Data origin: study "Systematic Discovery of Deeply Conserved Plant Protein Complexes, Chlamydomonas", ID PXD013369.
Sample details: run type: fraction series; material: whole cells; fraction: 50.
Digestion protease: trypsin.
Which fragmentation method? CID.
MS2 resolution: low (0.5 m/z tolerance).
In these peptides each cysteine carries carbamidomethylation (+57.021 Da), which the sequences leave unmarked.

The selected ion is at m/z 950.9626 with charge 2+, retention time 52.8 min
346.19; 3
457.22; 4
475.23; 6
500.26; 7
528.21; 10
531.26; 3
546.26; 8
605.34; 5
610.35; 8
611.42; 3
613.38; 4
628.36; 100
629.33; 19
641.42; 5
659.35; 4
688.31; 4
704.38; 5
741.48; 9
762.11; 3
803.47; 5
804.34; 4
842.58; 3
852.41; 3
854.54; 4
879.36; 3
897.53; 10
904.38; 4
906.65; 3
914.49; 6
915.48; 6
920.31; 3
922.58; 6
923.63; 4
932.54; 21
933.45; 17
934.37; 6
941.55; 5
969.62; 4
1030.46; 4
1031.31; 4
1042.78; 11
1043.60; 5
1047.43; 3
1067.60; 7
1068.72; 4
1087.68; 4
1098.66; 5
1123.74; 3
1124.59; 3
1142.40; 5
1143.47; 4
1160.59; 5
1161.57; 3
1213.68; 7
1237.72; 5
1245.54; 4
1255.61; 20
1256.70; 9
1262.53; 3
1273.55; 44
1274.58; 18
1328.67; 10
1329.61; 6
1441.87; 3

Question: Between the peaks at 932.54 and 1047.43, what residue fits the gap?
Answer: A difference of 114.89 is observed; it matches aspartate (D), residue mass 115.03.

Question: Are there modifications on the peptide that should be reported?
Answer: No, there is none to report.

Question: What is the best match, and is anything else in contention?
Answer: WGDTLDDEDLLPPSVTK
Certainty: 99%
Other candidates: none in contention

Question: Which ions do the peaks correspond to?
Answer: 531.26 y5; 628.36 y6; 741.48 y7; 854.54 y8; 969.62 y9; 1098.66 y10; 1213.68 y11; 1328.67 y12; 1441.87 y13; 688.31 b6; 803.47 b7; 932.54 b8; 1047.43 b9; 1160.59 b10; 1273.55 b11; 610.35 y6-H2O; 914.49 b8-H2O; 1142.40 b10-H2O; 1255.61 b11-H2O; 904.38 a8; 629.33 y6 M+1; 1143.47 b10-H2O M+1; 1161.57 b10 M+1; 1256.70 b11-H2O M+1; 1274.58 b11 M+1; 1329.61 y12 M+1

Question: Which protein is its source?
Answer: Eukaryotic translation initiation factor 3 subunit G (CHLRE_06g269450v5, A0A2K3DN75), residues 9 to 25.